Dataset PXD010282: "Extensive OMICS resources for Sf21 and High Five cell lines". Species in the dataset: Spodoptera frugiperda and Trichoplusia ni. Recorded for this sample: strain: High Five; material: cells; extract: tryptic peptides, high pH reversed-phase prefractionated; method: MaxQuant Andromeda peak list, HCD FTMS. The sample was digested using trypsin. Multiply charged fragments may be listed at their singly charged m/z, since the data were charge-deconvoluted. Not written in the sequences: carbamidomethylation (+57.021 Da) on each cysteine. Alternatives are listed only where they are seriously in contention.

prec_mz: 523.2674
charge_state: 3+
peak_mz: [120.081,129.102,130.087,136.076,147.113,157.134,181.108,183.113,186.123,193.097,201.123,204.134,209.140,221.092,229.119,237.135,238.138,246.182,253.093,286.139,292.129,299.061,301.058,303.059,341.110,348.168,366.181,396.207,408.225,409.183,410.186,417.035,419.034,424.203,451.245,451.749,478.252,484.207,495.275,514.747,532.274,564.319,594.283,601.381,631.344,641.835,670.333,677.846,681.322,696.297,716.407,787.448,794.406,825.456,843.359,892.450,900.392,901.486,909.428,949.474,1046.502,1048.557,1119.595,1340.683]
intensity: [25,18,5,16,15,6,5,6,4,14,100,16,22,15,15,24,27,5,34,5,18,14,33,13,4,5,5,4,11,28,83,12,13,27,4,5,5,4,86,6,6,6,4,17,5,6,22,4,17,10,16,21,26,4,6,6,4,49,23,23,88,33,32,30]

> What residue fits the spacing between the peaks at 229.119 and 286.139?
Difference 57.020, in line with glycine (G) (residue mass 57.021).

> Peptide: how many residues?
A total of 14 residues.

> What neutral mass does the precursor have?
It is 1566.780 Da, since (m/z − 1.00728) × 3 gives that value.

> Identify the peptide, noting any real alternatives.
DLGYAFNADGQLRK
Confidence: almost certain, 99%

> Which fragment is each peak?
201.123 = a_2, 901.486 = y_8, 1048.557 = y_9, 1119.595 = y_10, 120.081 = imm F, 670.333 = y_12 2+, 787.448 = y_7, 292.129 = int. GYA, 129.102 = y_1-H2O, 601.381 = y_5, 716.407 = y_6, 136.076 = imm Y, 147.113 = y_1, 229.119 = b_2, 641.835 = y_11 2+, 286.139 = b_3, 130.087 = y_1-NH3, 451.749 = y_8 2+ 13C, 451.245 = y_8 2+

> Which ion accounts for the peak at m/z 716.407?
It is y_6 at m/z 716.407: the last 6 residues (DGQLRK), charge 1+.